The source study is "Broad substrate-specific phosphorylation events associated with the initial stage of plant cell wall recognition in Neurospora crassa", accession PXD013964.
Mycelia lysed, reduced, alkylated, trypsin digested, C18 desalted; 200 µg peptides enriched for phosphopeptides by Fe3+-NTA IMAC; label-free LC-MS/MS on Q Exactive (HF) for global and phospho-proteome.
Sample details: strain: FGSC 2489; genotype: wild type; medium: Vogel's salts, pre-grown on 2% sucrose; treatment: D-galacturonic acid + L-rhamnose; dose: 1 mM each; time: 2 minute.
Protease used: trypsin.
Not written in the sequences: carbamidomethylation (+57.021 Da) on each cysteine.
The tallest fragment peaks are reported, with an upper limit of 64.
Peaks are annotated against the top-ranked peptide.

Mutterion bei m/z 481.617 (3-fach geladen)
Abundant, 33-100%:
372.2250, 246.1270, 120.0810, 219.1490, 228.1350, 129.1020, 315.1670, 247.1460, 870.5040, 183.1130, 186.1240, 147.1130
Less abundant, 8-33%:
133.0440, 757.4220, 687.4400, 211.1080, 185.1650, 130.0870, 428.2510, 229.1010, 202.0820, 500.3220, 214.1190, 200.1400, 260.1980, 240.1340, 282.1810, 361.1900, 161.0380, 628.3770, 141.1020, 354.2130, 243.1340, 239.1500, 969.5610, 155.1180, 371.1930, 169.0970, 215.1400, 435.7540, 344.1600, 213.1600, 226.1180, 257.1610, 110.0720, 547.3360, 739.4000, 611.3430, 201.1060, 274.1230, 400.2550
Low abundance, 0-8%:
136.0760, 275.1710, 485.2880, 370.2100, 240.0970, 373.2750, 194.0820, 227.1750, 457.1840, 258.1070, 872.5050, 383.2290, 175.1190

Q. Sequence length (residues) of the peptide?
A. Peptide length = 13 residues.

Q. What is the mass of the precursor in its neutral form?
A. The neutral mass is 1441.829 Da, from (m/z − 1.00728) × 3.

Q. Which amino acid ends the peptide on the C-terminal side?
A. K, that is, lysine.

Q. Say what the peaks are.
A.
m/z 120.0810: imm(F)
m/z 129.1020: y1-H2O
m/z 130.0870: y1-NH3
m/z 147.1130: y1
m/z 200.1400: a2
m/z 211.1080: b2-NH3
m/z 226.1180: internal-PGA
m/z 228.1350: b2
m/z 257.1610: y3-H2O
m/z 275.1710: y3
m/z 354.2130: y4-H2O
m/z 361.1900: internal-NVF
m/z 370.2100: y7-H2O 2+
m/z 371.1930: internal-LEQ
m/z 372.2250: y4
m/z 435.7540: y8 2+
m/z 485.2880: y9 2+
m/z 500.3220: y5
m/z 611.3430: y6-NH3
m/z 628.3770: y6
m/z 739.4000: y7-H2O
m/z 757.4220: y7
m/z 870.5040: y8
m/z 969.5610: y9

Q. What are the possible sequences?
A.
* LNVFVLEQKPGAK, probability 0.99

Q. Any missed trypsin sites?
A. Count: 0.